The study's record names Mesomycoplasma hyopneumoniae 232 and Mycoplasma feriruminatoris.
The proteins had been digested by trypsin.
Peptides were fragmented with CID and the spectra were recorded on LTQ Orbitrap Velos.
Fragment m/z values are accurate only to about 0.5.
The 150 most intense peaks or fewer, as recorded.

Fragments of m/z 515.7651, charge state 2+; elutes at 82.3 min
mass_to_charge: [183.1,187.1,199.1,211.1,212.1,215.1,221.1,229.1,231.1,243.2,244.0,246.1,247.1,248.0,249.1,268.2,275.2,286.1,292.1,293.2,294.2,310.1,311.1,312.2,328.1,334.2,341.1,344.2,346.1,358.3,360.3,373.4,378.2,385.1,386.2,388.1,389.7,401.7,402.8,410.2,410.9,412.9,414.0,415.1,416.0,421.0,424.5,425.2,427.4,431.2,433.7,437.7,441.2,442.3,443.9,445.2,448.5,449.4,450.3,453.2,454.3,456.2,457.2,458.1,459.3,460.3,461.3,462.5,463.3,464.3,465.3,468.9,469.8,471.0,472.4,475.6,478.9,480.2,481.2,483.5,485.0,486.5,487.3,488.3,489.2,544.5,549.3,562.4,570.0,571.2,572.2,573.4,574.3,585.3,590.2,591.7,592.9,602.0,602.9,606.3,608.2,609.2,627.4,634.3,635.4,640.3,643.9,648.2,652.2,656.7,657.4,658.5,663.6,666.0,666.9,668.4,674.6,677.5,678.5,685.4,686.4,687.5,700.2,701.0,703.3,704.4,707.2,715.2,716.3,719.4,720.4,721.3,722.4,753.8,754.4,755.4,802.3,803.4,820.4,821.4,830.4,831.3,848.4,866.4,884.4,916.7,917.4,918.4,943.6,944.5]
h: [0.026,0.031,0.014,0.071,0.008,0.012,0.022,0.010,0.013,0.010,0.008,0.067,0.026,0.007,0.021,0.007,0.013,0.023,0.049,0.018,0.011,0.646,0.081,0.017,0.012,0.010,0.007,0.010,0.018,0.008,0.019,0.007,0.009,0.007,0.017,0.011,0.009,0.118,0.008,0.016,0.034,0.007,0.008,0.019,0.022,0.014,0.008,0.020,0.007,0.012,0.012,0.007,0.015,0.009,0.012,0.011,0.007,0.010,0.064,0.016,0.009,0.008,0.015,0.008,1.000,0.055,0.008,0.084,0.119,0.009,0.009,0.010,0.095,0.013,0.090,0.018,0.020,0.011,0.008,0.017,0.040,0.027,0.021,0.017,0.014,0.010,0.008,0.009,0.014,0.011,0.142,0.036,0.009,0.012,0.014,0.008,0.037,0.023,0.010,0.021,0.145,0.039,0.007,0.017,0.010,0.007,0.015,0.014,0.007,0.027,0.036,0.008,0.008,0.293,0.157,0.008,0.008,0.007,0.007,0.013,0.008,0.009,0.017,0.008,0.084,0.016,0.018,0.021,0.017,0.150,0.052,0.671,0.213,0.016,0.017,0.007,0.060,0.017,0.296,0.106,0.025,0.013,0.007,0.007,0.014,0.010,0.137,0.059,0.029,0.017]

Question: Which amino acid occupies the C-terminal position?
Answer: Lysine, symbol K.

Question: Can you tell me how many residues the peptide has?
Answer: It contains 8 residues.

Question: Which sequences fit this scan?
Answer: LPTFFDYK - 0.99

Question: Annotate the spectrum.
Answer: 310.1 y2 | 572.2 y4 | 719.4 y5 | 820.4 y6 | 917.4 y7 | 211.1 b2 | 606.3 b5 | 721.3 b6 | 292.1 y2-H2O | 802.3 y6-H2O | 401.7 y6-H2O(2+) | 703.3 b6-H2O | 183.1 a2 | 459.3 b4 or y7(2+) | 573.4 y4 13C | 704.4 b6-H2O 13C | 720.4 y5 13C | 722.4 b6 13C | 803.4 y6-H2O 13C | 821.4 y6 13C | 918.4 y7 13C

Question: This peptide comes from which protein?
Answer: Thioredoxin domain-containing protein (mhp009, Q602E1, Mesomycoplasma hyopneumoniae), residues 280 to 287.